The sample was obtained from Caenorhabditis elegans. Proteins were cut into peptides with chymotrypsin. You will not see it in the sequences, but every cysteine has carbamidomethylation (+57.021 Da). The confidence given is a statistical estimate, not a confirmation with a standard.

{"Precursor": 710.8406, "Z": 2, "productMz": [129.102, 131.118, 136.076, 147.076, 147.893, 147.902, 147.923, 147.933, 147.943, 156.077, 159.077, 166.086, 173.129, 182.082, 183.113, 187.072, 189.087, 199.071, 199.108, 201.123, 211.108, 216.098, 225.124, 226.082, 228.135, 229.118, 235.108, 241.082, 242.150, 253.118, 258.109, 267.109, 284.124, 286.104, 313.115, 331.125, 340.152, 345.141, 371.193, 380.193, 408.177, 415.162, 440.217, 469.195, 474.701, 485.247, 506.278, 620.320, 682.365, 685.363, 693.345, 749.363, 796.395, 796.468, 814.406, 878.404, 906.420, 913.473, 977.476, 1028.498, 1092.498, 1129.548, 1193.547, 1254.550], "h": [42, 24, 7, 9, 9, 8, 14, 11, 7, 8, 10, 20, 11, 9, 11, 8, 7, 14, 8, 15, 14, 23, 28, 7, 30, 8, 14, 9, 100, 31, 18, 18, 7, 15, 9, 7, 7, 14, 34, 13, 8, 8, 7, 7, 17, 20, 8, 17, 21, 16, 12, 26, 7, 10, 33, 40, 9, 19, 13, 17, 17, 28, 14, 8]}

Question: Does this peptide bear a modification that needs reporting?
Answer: Yes, the peptide bears oxidation on M12.

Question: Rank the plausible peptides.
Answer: INTDVEENARIM(ox)
ID confidence: secure, 99%
Also possible: -

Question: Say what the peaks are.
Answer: 878.404 -> y7, 814.406 -> y7-CH4SO, 228.135 -> b2, 1129.548 -> y10-CH4SO, 749.363 -> y6, 913.473 -> y8-CH4SO, 620.320 -> y5, 1028.498 -> y9-CH4SO, 1092.498 -> y9, 685.363 -> y6-CH4SO, 211.108 -> b2-NH3, 1193.547 -> y10, 977.476 -> y8, 506.278 -> y4

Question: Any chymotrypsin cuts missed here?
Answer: None present.

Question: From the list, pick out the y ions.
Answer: y4, y5, y6, y7, y8, y9 and y10.

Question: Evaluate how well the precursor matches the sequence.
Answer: The calculated m/z equals 710.8405; accordingly, the error equals +0.2 ppm.